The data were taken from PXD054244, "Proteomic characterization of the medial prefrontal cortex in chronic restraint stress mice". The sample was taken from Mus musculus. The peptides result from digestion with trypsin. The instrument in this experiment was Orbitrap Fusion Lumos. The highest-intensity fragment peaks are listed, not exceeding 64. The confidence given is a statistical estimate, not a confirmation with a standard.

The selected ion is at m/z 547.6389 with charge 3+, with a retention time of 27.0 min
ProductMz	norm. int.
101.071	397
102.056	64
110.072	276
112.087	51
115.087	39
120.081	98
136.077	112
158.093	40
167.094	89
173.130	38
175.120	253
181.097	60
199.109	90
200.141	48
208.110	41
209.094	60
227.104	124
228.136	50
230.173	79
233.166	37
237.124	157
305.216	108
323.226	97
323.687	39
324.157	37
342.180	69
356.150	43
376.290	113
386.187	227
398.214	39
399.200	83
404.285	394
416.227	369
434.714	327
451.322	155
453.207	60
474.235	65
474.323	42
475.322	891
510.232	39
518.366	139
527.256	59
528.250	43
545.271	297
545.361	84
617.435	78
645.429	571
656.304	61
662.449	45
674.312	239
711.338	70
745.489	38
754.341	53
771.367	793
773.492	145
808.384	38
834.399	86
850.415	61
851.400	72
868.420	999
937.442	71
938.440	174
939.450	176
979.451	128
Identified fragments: [(175.120, "y1 +R"), (416.227, "y4 +GPS"), (545.271, "y5 +E"), (674.312, "y6 +E"), (771.367, "y7 +P"), (386.187, "y7++"), (868.420, "y8 +P"), (434.714, "y8++"), (404.285, "b1 +(tmtpro)-V"), (475.322, "b2 +A"), (645.429, "b4 +AV"), (773.492, "b5 +Q"), (158.093, "y1-NH3"), (342.180, "y3-NH3"), (398.214, "y4-H2O"), (399.200, "y4-NH3"), (527.256, "y5-H2O"), (656.304, "y6-H2O"), (754.341, "y7-NH3"), (850.415, "y8-H2O"), (851.400, "y8-NH3"), (979.451, "y9-NH3"), (376.290, "a1"), (518.366, "a3"), (617.435, "a4"), (745.489, "a5"), (199.109, "internal-PE-CO"), (200.141, "internal-VQ-CO"), (209.094, "internal-PE-H2O"), (227.104, "internal-PE"), (228.136, "internal-VQ"), (324.157, "internal-PPE"), (356.150, "internal-PEE"), (101.071, "imm Q"), (102.056, "imm E"), (112.087, "imm R-NH3"), (305.216, "tag ion")]
Matches:
* (tmtpro)-VAAVQPPEEGPSR (99%)
Mods: a TMTpro tag on the N-terminus
Protein: Eukaryotic translation initiation factor 4B (Eif4b, Q8BGD9)
Residues the ladder does not order: A3-V4, G10-S12